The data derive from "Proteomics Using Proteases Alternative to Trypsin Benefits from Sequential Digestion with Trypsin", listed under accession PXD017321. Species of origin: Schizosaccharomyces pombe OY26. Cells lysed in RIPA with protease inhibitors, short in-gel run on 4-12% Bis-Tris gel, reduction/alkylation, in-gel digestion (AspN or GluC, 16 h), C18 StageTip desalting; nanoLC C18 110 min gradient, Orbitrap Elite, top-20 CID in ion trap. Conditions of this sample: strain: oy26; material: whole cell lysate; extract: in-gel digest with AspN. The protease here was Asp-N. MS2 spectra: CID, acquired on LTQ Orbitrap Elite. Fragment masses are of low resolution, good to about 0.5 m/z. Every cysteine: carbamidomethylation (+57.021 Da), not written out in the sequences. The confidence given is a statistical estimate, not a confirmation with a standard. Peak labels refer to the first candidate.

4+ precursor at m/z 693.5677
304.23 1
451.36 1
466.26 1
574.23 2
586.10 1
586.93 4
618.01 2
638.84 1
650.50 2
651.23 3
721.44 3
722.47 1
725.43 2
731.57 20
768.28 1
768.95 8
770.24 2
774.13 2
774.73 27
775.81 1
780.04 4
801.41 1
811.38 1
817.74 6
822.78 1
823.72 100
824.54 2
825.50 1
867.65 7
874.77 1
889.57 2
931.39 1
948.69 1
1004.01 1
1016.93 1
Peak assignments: y6+ 721.44, y19+++ 731.57, y20+++ 774.73, y21+++ 823.72, b6+ 651.23, y6+ 13C 722.47
Interpretation: DGMFEADEAYFKIHGEPLFSSHML - 90%
Modified residues: none | Share of listed intensity explained: 71% | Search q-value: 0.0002 | Organism: Schizosaccharomyces pombe | Observed mass: 2770.242 Da | Stretches of unproven order: D1-M3, D7-L18, F19-L24